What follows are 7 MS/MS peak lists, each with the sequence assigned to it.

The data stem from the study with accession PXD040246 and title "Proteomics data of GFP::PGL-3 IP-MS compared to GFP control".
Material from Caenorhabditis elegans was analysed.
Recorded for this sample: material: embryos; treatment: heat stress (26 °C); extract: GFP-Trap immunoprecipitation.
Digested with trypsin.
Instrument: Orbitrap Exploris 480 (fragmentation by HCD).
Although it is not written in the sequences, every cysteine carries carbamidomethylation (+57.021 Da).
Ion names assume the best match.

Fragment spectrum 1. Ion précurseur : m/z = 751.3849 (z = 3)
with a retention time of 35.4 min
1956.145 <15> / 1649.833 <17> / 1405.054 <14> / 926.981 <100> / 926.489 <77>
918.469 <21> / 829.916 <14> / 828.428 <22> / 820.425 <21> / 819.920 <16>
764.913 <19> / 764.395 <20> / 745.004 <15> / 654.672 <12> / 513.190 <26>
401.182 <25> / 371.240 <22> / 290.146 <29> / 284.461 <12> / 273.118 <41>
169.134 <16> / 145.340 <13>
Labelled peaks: [(371.24, "y3+ +PVR"), (764.40, "y13++"), (828.43, "y14++ +Q"), (926.49, "y16++ +PV"), (273.12, "b3+ +SGQ"), (401.18, "b4+ +Q"), (819.92, "y14-NH3++"), (820.43, "y14-NH3++ isotope")]
Peptide call: SGQQPVQSFESHTQIVQPVR
Confidence in the match: 90%
Elemental formula: C97H154N30O32
Precursor mass error: -0.7 ppm
Precursor neutral mass: 2251.133 Da
Order not fixed by the main ion series: S1-Q3, P5-V6, S8-Q17, P18-R20

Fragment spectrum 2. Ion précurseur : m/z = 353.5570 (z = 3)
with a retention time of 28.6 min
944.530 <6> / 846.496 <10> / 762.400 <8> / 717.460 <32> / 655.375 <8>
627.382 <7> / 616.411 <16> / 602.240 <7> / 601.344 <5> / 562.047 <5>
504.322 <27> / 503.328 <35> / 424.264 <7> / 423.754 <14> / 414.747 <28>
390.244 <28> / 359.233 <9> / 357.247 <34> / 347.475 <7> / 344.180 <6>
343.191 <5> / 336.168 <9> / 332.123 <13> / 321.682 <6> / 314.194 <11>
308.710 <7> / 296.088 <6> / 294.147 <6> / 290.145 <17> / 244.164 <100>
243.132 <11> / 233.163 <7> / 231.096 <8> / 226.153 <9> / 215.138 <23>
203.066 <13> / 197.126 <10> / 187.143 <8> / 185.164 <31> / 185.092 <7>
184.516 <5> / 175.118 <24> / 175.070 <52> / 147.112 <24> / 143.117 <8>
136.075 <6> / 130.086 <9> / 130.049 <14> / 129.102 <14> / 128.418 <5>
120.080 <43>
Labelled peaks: [(175.12, "y1+ +R"), (390.24, "y3+ +SK"), (503.33, "y4+ +L"), (616.41, "y5+ +L"), (308.71, "y5++"), (717.46, "y6+ +T"), (359.23, "y6++"), (846.50, "y7+ +E"), (423.75, "y7++"), (414.75, "y7-H2O++"), (185.16, "a2+"), (344.18, "int. IET")]
Peptide call: VIETLLSKR
Confidence in the match: 99%
Elemental formula: C47H87N13O14
Precursor mass error: -0.4 ppm
Precursor neutral mass: 1057.649 Da
Order not fixed by the main ion series: V1-I2, S7-K8

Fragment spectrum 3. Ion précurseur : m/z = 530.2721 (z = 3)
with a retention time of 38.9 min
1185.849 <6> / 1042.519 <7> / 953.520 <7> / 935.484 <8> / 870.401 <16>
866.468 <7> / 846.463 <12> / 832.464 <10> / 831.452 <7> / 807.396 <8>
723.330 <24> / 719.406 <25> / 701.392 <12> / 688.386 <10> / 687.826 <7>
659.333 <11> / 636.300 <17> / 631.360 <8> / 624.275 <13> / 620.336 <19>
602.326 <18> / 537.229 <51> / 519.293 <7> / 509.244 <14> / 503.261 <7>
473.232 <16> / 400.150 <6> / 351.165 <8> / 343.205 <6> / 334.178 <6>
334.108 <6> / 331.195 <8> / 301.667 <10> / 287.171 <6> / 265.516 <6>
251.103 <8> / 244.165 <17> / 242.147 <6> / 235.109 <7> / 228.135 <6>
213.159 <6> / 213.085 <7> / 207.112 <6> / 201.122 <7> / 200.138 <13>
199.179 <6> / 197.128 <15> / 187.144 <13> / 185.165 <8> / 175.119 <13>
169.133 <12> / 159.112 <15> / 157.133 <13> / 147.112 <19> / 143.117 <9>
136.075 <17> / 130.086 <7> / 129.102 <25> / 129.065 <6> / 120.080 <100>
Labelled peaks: [(147.11, "y1+ +K"), (351.17, "y3+ +M[Oxidation]G"), (537.23, "y5+ +GE"), (636.30, "y6+ +V"), (723.33, "y7+ +S"), (870.40, "y8+ +F"), (197.13, "b2+ +VP"), (519.29, "b5+ +PPQ"), (620.34, "b6+ +T"), (719.41, "b7+ +V"), (866.47, "b8+ +F"), (953.52, "b9+ +S"), (129.10, "y1-H2O+"), (130.09, "y1-NH3+"), (287.17, "y3-CH4SO+"), (473.23, "y5-CH4SO+"), (659.33, "y7-CH4SO+"), (687.83, "y13-H2O++"), (602.33, "b6-H2O+"), (701.39, "b7-H2O+"), (935.48, "b9-H2O+"), (169.13, "a2+"), (201.12, "int. TV"), (207.11, "int. FS-CO"), (235.11, "int. FS"), (120.08, "F immonium")]
Peptide call: VPPPQTVFSVGEM[Oxidation]GK
Confidence in the match: 98%
Elemental formula: C71H113N17O22S
Precursor mass error: -1.4 ppm
Precursor neutral mass: 1587.794 Da
Order not fixed by the main ion series: V1-P2, P3-Q5, G11-E12, M13-G14

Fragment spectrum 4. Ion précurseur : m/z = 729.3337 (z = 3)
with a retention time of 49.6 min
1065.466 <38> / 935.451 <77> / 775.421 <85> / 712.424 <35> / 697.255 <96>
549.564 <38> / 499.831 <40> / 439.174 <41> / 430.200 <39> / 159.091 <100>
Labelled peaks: [(775.42, "y7+"), (935.45, "y8+ +C"), (439.17, "b3+ +DHW"), (697.26, "b5+ +EE"), (1065.47, "b9+"), (159.09, "W immonium")]
Peptide call: DHWEEPTLGWCTDEAVLK
Confidence in the match: 90%
Elemental formula: C97H140N24O32S
Precursor mass error: +0.3 ppm
Precursor neutral mass: 2184.979 Da
Order not fixed by the main ion series: D1-W3, P6-G9, T12-K18

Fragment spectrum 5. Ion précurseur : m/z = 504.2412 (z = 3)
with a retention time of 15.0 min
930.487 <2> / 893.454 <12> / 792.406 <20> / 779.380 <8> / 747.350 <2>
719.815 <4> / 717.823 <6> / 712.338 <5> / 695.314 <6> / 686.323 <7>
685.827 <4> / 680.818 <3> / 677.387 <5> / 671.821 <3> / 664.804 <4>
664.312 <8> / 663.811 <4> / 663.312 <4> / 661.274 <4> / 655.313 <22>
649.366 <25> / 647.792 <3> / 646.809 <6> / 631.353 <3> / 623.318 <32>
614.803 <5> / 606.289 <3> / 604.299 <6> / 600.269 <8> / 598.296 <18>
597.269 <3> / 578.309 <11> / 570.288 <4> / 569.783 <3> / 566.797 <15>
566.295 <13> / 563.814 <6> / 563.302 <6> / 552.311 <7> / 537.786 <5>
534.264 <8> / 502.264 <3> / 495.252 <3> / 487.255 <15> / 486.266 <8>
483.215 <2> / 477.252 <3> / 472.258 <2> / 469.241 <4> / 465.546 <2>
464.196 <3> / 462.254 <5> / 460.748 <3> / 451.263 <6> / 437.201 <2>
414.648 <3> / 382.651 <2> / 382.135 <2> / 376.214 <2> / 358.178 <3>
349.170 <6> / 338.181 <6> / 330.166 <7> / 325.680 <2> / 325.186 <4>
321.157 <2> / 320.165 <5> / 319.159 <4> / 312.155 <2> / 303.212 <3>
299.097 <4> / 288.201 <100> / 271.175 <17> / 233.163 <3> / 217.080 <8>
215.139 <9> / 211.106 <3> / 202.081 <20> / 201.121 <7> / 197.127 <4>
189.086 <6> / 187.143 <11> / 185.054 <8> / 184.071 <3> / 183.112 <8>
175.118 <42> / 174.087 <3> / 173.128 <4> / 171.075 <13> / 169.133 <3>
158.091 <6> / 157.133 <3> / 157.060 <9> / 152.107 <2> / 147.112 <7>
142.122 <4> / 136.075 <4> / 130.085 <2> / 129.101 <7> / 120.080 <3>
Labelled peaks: [(175.12, "y1+ +R"), (338.18, "y2+ +Y"), (451.26, "y3+ +I"), (552.31, "y4+ +T"), (649.37, "y5+ +P"), (325.19, "y5++"), (460.75, "y7++ +RD"), (534.26, "y8++ +M[Oxidation]"), (569.78, "y9++ +A"), (598.30, "y10++ +G"), (655.31, "y11++ +N"), (712.34, "y12++ +N"), (202.08, "b2+ +SN"), (158.09, "y1-NH3+"), (321.16, "y2-NH3+"), (631.35, "y5-H2O+"), (502.26, "y8-CH4SO++"), (537.79, "y9-CH4SO++"), (566.30, "y10-CH4SO++"), (623.32, "y11-CH4SO++"), (646.81, "y11-NH3++"), (184.07, "b2-H2O+"), (185.05, "b2-NH3+"), (299.10, "b3-NH3+"), (174.09, "a2+"), (136.08, "Y immonium"), (566.80, "y10-CH4SO++ isotope"), (570.29, "y9++ isotope")]
Peptide call: SNNGAM[Oxidation]RDPTIYR
Confidence in the match: 99%
Elemental formula: C61H99N21O22S
Precursor mass error: +1.6 ppm
Precursor neutral mass: 1509.702 Da
Order not fixed by the main ion series: R7-D8

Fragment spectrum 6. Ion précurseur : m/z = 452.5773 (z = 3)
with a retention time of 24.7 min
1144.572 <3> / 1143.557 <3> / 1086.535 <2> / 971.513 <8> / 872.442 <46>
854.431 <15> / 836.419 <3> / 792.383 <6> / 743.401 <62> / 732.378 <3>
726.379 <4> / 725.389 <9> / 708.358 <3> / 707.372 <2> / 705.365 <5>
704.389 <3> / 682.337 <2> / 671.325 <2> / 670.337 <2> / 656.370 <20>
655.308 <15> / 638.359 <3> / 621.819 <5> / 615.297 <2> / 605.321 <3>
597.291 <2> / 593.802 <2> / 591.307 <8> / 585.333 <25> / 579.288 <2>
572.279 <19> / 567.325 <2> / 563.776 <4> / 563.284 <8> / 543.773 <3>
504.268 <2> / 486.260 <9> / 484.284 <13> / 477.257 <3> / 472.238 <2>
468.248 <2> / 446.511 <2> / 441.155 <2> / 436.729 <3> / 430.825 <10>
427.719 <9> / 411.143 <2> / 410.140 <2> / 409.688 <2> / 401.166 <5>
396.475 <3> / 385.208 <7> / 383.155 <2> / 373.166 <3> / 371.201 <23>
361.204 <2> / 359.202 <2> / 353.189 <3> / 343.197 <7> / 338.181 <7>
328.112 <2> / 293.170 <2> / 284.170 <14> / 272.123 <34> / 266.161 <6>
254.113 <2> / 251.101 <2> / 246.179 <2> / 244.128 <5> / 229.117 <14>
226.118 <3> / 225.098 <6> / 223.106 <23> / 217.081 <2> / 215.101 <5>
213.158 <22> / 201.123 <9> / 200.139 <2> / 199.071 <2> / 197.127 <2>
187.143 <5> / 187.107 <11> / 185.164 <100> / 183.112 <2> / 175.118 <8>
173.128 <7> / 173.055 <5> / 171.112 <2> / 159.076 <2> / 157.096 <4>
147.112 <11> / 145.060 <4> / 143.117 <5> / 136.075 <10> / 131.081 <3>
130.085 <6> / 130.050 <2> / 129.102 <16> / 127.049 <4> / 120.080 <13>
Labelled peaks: [(147.11, "y1+ +K"), (284.17, "y2+ +H"), (371.20, "y3+ +S"), (585.33, "y5+ +TL"), (293.17, "y5++"), (656.37, "y6+ +A"), (743.40, "y7+ +S"), (436.73, "y8++ +E"), (971.51, "y9+ +V"), (486.26, "y9++"), (1086.54, "y10+ +D"), (543.77, "y10++"), (1143.56, "y11+ +G"), (572.28, "y11++"), (621.82, "y12++ +V"), (213.16, "b2+ +LV"), (385.21, "b4+ +GD"), (872.44, "b9+"), (129.10, "y1-H2O+"), (130.09, "y1-NH3+"), (266.16, "y2-H2O+"), (353.19, "y3-H2O+"), (567.33, "y5-H2O+"), (638.36, "y6-H2O+"), (725.39, "y7-H2O+"), (726.38, "y7-NH3+"), (427.72, "y8-H2O++"), (477.26, "y9-H2O++"), (563.28, "y11-H2O++"), (563.78, "y11-NH3++"), (682.34, "b7-H2O+"), (854.43, "b9-H2O+"), (185.16, "a2+"), (131.08, "int. SA-CO"), (145.06, "int. GD-CO"), (157.10, "int. VG"), (159.08, "int. SA"), (173.06, "int. GD"), (173.13, "int. LS-CO"), (183.11, "int. LS-H2O"), (187.11, "int. DV-CO"), (199.07, "int. ES-H2O"), (201.12, "int. LS"), (215.10, "int. DV"), (217.08, "int. ES"), (225.10, "int. SH"), (229.12, "int. VE"), (272.12, "int. VGD"), (338.18, "int. LSH"), (401.17, "int. GDVE")]
Peptide call: LVGDVESATLSHK
Confidence in the match: 99%
Elemental formula: C58H98N16O21
Precursor mass error: +0.6 ppm
Precursor neutral mass: 1354.710 Da
Order not fixed by the main ion series: none

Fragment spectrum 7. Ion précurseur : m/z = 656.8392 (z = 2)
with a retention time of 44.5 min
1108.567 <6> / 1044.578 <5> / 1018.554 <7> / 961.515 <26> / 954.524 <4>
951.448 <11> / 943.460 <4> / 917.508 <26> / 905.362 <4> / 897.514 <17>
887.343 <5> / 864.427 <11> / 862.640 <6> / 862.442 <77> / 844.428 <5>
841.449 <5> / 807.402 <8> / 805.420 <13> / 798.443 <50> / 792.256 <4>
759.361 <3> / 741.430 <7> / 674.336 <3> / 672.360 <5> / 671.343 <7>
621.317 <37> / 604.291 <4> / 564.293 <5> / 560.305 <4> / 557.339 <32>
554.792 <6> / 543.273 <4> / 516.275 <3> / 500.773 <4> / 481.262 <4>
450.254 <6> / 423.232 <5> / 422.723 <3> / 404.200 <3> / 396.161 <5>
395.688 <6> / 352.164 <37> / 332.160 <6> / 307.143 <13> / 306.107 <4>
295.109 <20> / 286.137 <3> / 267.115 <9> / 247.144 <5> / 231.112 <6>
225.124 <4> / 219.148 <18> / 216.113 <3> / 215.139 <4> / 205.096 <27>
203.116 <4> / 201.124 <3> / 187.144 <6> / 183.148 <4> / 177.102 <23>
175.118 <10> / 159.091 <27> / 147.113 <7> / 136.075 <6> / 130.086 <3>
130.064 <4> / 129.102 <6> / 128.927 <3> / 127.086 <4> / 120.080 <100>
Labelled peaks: [(175.12, "y1+ +R"), (557.34, "y5+"), (805.42, "y7+ +M[Oxidation]T"), (862.44, "y8+ +G"), (961.52, "y9+ +V"), (481.26, "y9++"), (554.79, "y10++ +F"), (205.10, "b2+ +GF"), (352.16, "b3+ +F"), (798.44, "y8-CH4SO+"), (844.43, "y8-H2O+"), (422.72, "y8-H2O++"), (897.51, "y9-CH4SO+"), (1044.58, "y10-CH4SO+"), (177.10, "a2+"), (187.14, "int. TL-CO"), (215.14, "int. TL"), (219.15, "int. FV-CO"), (247.14, "int. FV"), (120.08, "F immonium")]
Peptide call: GFFVGM[Oxidation]TPTLAR
Confidence in the match: 99%
Elemental formula: C60H93N15O16S
Precursor mass error: -0.5 ppm
Precursor neutral mass: 1311.664 Da
Order not fixed by the main ion series: G1-F2, M6-T7, P8-A11